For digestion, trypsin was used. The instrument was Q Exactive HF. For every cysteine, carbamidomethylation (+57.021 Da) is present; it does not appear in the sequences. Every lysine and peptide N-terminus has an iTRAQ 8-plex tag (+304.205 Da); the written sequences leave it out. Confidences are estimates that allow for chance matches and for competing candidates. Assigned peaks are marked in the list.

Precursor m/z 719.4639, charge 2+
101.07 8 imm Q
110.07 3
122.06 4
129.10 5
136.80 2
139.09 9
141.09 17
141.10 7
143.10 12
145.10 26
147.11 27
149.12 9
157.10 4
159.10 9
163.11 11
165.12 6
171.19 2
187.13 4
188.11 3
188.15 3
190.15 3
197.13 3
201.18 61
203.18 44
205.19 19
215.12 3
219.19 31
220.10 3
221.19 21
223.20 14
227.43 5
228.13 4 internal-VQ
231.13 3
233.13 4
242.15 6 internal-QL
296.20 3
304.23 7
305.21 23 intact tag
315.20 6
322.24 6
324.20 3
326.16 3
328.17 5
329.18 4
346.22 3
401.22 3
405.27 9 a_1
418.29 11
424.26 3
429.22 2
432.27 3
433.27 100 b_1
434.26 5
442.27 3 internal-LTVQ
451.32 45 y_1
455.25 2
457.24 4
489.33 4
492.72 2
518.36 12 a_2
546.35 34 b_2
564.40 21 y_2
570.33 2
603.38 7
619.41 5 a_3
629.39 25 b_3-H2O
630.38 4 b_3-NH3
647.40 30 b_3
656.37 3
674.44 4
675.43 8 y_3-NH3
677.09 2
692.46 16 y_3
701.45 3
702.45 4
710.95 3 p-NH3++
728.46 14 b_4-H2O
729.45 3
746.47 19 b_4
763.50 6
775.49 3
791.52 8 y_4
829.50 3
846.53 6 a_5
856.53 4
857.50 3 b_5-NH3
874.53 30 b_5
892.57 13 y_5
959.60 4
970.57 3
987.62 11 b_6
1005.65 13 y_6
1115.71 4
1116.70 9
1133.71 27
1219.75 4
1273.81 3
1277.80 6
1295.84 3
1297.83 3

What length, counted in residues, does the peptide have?
Its length is 7 residues.

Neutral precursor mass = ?
The expression (m/z − 1.00728) × 2 evaluates to 1436.913 Da.

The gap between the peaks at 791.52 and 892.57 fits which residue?
With a residue mass of 101.05, threonine (T) matches the gap of 101.05.

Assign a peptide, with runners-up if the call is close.
  QLTVQLK	99%

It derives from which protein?
KN motif and ankyrin repeat domain-containing protein 2 (A0A8C2QUN1), residues 225 to 231; it is shared, with other genes numbering 8.

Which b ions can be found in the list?
b1, b2, b3, b4, b5 and b6.